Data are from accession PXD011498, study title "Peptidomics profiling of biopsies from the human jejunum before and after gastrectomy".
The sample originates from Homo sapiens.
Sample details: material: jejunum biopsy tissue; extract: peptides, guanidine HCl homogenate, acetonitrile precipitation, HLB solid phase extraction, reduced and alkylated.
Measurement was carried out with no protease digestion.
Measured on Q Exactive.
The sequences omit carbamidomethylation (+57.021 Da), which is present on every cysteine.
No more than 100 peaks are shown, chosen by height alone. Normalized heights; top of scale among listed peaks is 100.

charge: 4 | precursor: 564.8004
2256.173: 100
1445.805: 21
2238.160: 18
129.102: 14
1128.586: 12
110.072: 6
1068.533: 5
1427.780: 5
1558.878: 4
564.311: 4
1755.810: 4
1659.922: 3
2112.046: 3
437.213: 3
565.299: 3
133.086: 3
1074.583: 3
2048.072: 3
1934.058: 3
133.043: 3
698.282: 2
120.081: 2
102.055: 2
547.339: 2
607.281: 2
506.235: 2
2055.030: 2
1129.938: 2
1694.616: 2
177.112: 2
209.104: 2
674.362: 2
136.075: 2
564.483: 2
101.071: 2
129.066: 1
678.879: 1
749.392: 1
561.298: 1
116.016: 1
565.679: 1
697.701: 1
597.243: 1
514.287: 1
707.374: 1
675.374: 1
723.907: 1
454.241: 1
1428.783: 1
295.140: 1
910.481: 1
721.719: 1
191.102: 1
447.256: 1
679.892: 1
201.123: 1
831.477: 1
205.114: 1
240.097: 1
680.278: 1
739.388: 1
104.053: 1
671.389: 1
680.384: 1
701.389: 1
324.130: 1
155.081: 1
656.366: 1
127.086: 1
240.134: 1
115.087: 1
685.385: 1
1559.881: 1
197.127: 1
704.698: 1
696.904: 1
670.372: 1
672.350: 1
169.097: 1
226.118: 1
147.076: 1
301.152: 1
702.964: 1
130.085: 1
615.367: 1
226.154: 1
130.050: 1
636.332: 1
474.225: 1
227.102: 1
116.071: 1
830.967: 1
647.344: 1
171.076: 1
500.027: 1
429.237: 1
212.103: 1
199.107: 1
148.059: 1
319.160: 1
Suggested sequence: HADICTLSEKERQIKKQTA
Estimated probability: 90%
PTMs: only the fixed ones
Calculated mass: 2255.1692 Da
Precursor error: +1.5 ppm
Bond coverage: 11 of 18
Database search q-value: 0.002
From protein: Albumin (ALB, P02768)
Protein's organism: Homo sapiens
Order taken from the database: H1-A2, K10-K15, T18-A19
Fragment matches: 2256.173 p, 1445.805 y12, 1128.586 p^2, 110.072 imm H, 1427.780 y12-H2O, 1558.878 y13, 1659.922 y14, 437.213 b4, 2048.072 y17, 133.043 imm C(cam), 698.282 b6, 102.055 imm E, 209.104 b2, 101.071 imm Q, 597.243 b5, 1428.783 y12-H2O isotope, 910.481 y15^2, 191.102 y2, 447.256 y4, 679.892 y11^2, 680.278 b6-H2O, 324.130 b3, 1559.881 y13 isotope, 301.152 y3-H2O, 615.367 y10^2, 429.237 y4-H2O, 319.160 y3